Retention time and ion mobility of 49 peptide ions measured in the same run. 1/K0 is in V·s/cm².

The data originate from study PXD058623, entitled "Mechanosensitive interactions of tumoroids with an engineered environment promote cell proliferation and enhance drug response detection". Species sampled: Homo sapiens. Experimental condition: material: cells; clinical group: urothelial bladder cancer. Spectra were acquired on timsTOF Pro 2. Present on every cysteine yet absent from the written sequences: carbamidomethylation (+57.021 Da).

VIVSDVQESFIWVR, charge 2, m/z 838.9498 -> 1/K0 1.043, RT 37.6 min
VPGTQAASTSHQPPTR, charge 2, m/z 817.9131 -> 1/K0 1.050, RT 7.3 min
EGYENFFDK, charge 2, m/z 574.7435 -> 1/K0 0.850, RT 27.4 min
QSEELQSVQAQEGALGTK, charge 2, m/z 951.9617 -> 1/K0 1.080, RT 19.4 min
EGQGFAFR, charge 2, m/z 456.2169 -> 1/K0 0.764, RT 19.1 min
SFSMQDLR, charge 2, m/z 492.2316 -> 1/K0 0.798, RT 23.9 min
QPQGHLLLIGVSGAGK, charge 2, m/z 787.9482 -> 1/K0 1.000, RT 26.0 min
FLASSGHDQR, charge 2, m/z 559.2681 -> 1/K0 0.863, RT 7.3 min
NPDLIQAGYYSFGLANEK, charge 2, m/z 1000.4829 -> 1/K0 1.136, RT 35.9 min
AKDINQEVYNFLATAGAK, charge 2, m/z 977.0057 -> 1/K0 1.138, RT 35.4 min
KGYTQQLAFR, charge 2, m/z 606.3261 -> 1/K0 0.887, RT 15.7 min
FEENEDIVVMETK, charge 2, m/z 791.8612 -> 1/K0 1.003, RT 26.7 min
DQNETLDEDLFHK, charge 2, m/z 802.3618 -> 1/K0 1.014, RT 25.6 min
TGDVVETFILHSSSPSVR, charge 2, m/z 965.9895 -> 1/K0 1.143, RT 32.4 min
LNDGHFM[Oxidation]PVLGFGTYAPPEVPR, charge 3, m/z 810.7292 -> 1/K0 0.995, RT 34.1 min
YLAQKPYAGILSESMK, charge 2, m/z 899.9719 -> 1/K0 1.166, RT 27.7 min
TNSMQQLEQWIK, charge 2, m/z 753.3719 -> 1/K0 0.994, RT 35.0 min
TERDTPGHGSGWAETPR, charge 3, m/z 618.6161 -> 1/K0 0.817, RT 9.6 min
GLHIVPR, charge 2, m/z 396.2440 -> 1/K0 0.805, RT 12.5 min
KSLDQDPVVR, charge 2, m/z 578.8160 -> 1/K0 0.858, RT 9.9 min
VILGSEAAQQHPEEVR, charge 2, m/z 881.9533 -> 1/K0 1.088, RT 14.4 min
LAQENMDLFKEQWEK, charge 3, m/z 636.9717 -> 1/K0 0.859, RT 29.5 min
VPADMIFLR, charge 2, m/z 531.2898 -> 1/K0 0.829, RT 33.4 min
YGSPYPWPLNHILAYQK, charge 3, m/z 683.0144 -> 1/K0 0.849, RT 37.3 min
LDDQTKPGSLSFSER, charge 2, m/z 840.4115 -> 1/K0 1.029, RT 17.3 min
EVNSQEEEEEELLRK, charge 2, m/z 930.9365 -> 1/K0 1.101, RT 18.1 min
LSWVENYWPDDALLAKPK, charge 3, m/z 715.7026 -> 1/K0 0.945, RT 36.8 min
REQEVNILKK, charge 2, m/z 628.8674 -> 1/K0 0.891, RT 9.6 min
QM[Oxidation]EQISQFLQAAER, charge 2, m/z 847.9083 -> 1/K0 1.021, RT 32.0 min
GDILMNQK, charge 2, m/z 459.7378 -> 1/K0 0.772, RT 14.0 min
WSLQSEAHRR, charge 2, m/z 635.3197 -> 1/K0 0.909, RT 11.1 min
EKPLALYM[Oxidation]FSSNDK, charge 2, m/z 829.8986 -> 1/K0 1.014, RT 24.4 min
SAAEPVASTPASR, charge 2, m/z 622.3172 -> 1/K0 0.876, RT 9.2 min
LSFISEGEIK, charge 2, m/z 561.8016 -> 1/K0 0.855, RT 28.2 min
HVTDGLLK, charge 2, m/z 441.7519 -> 1/K0 0.823, RT 12.3 min
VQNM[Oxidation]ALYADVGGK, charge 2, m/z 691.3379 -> 1/K0 0.945, RT 17.2 min
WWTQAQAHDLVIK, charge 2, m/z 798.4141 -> 1/K0 1.054, RT 28.2 min
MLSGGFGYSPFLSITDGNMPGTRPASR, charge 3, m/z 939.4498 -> 1/K0 0.990, RT 37.4 min
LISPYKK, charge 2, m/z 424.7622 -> 1/K0 0.769, RT 9.3 min
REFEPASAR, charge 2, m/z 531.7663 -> 1/K0 0.804, RT 7.8 min
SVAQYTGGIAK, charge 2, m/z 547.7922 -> 1/K0 0.834, RT 15.0 min
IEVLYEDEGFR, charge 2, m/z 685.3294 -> 1/K0 0.954, RT 29.1 min
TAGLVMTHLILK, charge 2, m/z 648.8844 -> 1/K0 0.967, RT 30.5 min
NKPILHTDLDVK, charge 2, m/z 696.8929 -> 1/K0 0.938, RT 14.2 min
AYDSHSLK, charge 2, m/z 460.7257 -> 1/K0 0.802, RT 6.7 min
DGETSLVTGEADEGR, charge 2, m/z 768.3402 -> 1/K0 0.953, RT 16.7 min
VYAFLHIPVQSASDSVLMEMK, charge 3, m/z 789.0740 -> 1/K0 1.018, RT 38.1 min
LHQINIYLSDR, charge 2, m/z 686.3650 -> 1/K0 0.960, RT 22.8 min
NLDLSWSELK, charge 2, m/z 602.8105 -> 1/K0 0.871, RT 33.4 min